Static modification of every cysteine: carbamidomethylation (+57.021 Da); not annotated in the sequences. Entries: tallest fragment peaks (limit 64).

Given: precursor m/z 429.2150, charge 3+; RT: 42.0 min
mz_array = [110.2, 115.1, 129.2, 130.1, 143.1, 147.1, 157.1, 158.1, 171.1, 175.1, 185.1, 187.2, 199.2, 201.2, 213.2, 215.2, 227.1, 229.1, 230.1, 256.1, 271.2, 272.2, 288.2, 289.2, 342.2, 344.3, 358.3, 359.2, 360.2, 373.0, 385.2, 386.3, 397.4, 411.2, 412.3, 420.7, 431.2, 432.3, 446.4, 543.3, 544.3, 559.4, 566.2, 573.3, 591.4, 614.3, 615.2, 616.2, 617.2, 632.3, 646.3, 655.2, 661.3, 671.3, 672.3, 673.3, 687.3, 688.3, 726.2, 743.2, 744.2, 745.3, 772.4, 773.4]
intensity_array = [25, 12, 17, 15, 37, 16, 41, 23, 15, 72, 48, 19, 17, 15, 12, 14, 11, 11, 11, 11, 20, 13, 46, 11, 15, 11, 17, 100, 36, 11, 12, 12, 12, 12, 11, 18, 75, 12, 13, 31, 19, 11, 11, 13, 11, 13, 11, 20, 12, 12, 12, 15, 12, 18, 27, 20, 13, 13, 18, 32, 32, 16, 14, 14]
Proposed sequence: DNM[+15.9949]HTGALAALR (high)
Modified residues: oxidation on M3
Formula: C52H88N18O18S
Calculated monoisotopic mass: 1284.6245 Da
Mass error: -1.0 ppm
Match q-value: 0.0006
Protein's organism: Salmonella phage
Neutral mass: 1284.623 Da
Order taken from the database: D1-N2, M3-H4, L8-A9
Explained peaks:
157.1 → y1-H2O
175.1 → y1
230.1 → b2
271.2 → y2-NH3
288.2 → y2
359.2 → y3
543.3 → y5
614.3 → y6
671.3 → y7
672.3 → b6
743.2 → b7
772.4 → y8

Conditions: Material from Salmonella phage SPN3US was analysed. Sample details: material: cells; medium: M9CA medium with glucose. The digest was prepared with trypsin. The measurements were made on Orbitrap Fusion Lumos. Expect fragment mass errors of up to 0.5 m/z.